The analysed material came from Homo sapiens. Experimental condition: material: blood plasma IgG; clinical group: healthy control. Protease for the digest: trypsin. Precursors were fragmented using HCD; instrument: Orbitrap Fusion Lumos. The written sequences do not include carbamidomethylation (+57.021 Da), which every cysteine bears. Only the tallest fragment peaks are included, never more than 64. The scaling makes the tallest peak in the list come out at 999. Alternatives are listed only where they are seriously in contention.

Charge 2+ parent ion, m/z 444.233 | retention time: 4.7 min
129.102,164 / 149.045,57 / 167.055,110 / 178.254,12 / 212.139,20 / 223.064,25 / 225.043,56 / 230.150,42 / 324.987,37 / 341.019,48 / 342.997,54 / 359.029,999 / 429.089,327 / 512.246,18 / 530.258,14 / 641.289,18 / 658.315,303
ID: not identified
Precursor neutral mass: 886.451 Da